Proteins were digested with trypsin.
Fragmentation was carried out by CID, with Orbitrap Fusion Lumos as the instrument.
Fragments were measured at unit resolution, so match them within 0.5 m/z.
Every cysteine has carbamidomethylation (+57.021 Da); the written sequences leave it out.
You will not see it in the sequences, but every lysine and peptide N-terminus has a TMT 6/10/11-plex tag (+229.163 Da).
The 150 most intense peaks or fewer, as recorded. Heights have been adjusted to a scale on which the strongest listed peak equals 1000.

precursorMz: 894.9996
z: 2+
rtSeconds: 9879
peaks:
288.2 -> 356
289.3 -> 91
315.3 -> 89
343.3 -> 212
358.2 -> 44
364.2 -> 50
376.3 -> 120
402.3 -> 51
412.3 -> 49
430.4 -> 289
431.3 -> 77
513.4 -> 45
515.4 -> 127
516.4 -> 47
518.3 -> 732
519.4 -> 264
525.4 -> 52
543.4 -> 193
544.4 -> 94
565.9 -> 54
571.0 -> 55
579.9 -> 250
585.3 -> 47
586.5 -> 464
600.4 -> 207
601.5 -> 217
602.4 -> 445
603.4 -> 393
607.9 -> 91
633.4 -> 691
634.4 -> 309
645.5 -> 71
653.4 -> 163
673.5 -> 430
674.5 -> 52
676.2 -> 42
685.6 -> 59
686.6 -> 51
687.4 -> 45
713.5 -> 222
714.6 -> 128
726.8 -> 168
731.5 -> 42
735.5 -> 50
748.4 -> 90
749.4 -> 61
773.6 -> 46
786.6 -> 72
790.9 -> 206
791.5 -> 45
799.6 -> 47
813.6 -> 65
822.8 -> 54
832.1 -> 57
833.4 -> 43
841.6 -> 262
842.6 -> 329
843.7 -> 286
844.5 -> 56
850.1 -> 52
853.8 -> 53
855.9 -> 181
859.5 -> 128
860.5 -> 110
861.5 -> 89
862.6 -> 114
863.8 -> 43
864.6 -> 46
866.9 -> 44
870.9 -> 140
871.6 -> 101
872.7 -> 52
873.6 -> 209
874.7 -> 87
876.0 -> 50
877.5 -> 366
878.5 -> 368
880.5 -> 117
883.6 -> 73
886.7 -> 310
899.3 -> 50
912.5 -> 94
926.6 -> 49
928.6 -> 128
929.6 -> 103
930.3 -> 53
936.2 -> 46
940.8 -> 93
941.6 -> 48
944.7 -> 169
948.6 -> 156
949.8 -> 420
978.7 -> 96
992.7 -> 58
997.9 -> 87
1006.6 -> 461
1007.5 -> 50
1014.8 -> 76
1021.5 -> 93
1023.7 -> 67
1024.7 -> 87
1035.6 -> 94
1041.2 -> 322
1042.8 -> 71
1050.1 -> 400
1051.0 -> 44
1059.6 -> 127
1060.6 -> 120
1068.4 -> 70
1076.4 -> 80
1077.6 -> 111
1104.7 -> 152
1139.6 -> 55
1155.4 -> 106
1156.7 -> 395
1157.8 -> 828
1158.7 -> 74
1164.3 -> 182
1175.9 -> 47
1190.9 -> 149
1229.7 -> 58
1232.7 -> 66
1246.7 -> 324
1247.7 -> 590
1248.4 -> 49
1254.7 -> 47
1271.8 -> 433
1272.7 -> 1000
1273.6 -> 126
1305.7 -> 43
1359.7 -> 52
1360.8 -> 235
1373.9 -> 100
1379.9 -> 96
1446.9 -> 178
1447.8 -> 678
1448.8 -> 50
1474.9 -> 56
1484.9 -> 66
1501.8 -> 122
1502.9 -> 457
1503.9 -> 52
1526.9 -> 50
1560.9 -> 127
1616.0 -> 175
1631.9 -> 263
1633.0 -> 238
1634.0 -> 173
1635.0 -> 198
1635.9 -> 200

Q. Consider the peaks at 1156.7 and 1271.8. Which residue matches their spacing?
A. For a gap of 115.1, the match is aspartate (D), with residue mass 115.0.

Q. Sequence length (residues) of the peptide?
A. The peptide is 14 residues long.

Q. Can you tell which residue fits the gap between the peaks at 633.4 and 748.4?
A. The spacing comes out at 115.0. That corresponds to aspartate (D), residue mass 115.0.

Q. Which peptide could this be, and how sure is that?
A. LSIGLQSLDDTELR, 99%

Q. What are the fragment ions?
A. 288.2 y2+ | 518.3 y4+ | 633.4 y5+ | 748.4 y6+ | 948.6 y8+ | 1246.7 y11+ | 1359.7 y12+ | 1446.9 y13+ | 343.3 b1+ | 430.4 b2+ | 543.4 b3+ | 600.4 b4+ | 713.5 b5+ | 841.6 b6+ | 928.6 b7+ | 1156.7 b9+ | 1271.8 b10+ | 1501.8 b12+ | 1059.6 y9-NH3+ | 1229.7 y11-NH3+ | 412.3 b2-H2O+ | 525.4 b3-H2O+ | 1023.7 b8-H2O+ | 1024.7 b8-NH3+ | 1139.6 b9-NH3+ | 1254.7 b10-NH3+ | 1484.9 b12-NH3+ | 315.3 a1+ | 402.3 a2+ | 515.4 a3+ | 685.6 a5+ | 813.6 a6+ | 519.4 y4+ M+1 | 544.4 b3+ M+1 | 634.4 y5+ M+1 | 714.6 b5+ M+1

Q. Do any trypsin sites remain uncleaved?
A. No.

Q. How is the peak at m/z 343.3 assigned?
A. m/z 343.3 is assigned as b1+, that is, the first residue (L), charge 1+.

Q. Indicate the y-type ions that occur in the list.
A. y2, y4, y5, y6, y8, y11, y12 and y13.